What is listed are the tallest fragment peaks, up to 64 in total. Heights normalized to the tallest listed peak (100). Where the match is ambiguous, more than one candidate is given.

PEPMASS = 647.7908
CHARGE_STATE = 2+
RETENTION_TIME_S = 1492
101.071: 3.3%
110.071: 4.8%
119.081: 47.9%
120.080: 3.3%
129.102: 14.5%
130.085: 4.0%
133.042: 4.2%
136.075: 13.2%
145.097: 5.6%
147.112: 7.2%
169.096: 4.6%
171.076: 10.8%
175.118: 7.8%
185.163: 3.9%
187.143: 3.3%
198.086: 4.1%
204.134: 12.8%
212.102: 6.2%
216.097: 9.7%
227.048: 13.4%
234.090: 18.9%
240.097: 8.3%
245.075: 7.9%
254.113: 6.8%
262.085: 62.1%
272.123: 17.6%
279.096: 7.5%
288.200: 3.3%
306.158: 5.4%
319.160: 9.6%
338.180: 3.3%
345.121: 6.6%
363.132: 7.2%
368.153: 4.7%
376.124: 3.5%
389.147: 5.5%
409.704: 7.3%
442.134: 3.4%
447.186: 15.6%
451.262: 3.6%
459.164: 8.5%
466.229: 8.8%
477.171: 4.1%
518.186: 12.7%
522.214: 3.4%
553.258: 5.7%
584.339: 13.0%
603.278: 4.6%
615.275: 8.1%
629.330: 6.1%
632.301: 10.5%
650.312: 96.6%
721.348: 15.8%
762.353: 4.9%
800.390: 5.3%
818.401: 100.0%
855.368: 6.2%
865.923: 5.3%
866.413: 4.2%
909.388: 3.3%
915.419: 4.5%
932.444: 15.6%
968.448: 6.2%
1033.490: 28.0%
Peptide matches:
1. SC(+71.04)TNPAPSFDGK (0.75)
Peak identities:
147.112  y1 +K
204.134  y2 +G
319.160  y3 +D
466.229  y4 +F
553.258  y5 +S
650.312  y6 +P
721.348  y7 +A
818.401  y8 +P
409.704  y8++
932.444  y9 +N
1033.490  y10 +T
262.085  b2 +SC(+71.04)
363.132  b3 +T
477.171  b4 +N
129.102  y1-H2O
130.085  y1-NH3
632.301  y6-H2O
800.390  y8-H2O
915.419  y9-NH3
345.121  b3-H2O
459.164  b4-H2O
234.090  a2
169.096  int(PA)
198.086  int(TN-H2O)
212.102  int(NP)
216.097  int(TN)
447.186  int(PSFD)
615.275  int(PAPSFD)
120.080  imm. F

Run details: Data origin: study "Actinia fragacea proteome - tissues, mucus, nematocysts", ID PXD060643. The sample was obtained from Actinia fragacea. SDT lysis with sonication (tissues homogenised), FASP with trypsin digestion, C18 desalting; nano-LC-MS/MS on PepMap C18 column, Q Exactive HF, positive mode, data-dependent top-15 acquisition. Conditions of this sample: material: nematocysts; extract: SDT buffer protein extract, trypsin digest. Protein cleavage by trypsin. The instrument in this experiment was Q Exactive HF.